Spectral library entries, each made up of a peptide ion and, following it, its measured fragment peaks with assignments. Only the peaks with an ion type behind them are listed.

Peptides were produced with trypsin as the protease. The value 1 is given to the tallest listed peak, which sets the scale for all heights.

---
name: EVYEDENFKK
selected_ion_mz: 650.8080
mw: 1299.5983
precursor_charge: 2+
mz_values: [136.076, 129.102, 201.123, 147.113, 1072.486, 229.119, 780.388, 102.055, 130.086, 275.207, 211.106, 665.360]
intensity_values: [1.000, 0.838, 0.700, 0.342, 0.231, 0.206, 0.184, 0.094, 0.085, 0.074, 0.067, 0.064]
annotation: ["Y immonium", "y1-H2O", "a2", "y1", "y8", "b2", "y6", "a1", "y1-NH3", "y2", "b2-H2O", "y5"]
Match confidence: 0.99

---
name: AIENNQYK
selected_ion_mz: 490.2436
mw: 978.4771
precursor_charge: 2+
mz_values: [795.365, 666.321, 185.126, 778.338, 552.286, 777.345, 310.171, 649.293, 421.200, 357.150, 438.231, 908.450, 130.085, 486.194, 358.137]
intensity_values: [1.000, 0.177, 0.125, 0.113, 0.048, 0.046, 0.045, 0.040, 0.039, 0.032, 0.029, 0.023, 0.022, 0.020, 0.019]
annotation: ["y6", "y5", "b2", "y6-NH3", "y4", "y6-H2O", "y2", "y5-NH3", "y3-NH3", "internal NNQ", "y3", "y7", "y1-NH3", "internal ENNQ", "internal ENN"]
Match confidence: 0.99